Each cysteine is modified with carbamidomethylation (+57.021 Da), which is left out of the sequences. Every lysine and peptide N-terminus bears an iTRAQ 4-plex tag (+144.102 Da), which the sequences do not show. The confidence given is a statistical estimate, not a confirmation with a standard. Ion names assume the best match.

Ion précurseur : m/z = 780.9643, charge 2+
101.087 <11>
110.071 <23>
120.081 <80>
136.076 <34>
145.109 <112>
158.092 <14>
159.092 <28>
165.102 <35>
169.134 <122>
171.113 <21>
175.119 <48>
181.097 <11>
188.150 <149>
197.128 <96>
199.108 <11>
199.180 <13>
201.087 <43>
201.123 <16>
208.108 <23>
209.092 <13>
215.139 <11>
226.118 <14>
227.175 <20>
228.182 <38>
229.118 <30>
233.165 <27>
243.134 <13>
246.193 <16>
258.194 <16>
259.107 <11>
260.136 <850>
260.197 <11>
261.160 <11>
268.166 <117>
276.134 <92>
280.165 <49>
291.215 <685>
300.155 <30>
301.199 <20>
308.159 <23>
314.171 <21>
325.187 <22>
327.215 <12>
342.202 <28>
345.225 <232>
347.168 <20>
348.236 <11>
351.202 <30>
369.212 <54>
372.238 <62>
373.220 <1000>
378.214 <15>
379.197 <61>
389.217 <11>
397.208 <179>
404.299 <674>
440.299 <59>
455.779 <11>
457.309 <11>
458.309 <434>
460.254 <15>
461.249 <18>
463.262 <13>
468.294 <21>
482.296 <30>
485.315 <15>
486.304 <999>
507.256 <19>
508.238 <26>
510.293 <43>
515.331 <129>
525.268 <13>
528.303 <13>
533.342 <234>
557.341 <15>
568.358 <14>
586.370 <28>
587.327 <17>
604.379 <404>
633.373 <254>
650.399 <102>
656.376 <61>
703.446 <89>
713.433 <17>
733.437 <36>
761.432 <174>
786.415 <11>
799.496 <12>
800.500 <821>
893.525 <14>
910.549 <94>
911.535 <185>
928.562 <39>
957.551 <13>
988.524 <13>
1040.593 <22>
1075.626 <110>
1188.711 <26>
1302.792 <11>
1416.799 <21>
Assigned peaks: 373.220 = b2, 486.304 = b3, 260.136 = b1, 800.500 = y6, 291.215 = y1, 404.299 = y2, 458.309 = a3, 604.379 = y4, 633.373 = b4, 533.342 = y3, 345.225 = a2, 911.535 = y7-NH3, 397.208 = int(PVAE), 761.432 = b5, 515.331 = y3-H2O, 169.134 = int(PV-CO), 268.166 = int(PVA), 145.109 = intact tag, 1075.626 = y8, 197.128 = int(PV), 910.549 = y7-H2O, 276.134 = int(FQ), 703.446 = y5, 120.081 = Imm-F, 201.087 = int(AE), 510.293 = int(PVAEL), 928.562 = y7, 733.437 = a5, 300.155 = int(VAE), 586.370 = y4-H2O, 233.165 = int(LF-CO), 1188.711 = y9, 325.187 = int(QPV), 314.171 = int(AEL), 171.113 = int(VA), 468.294 = b3-H2O, 227.175 = int(LL), 226.118 = int(QP), 243.134 = int(EL), 957.551 = b7, 199.180 = int(LL-CO), 261.160 = int(LF), 215.139 = int(EL-CO), 455.779 = y7-H2O^2, 389.217 = int(LFQ)
Peptide: DLLFQPVAELK (confidence 99%)
Molecular formula: C68[13C]6H121N15[15N]2O19
Precursor mass error: -1.7 ppm
Backbone bonds with an ion: 10 of 10
Organism: Mus musculus
Precursor neutral mass: 1559.914 Da

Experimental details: The biological material was derived from Mus musculus. The proteins underwent trypsin digestion. Data were collected on Q Exactive.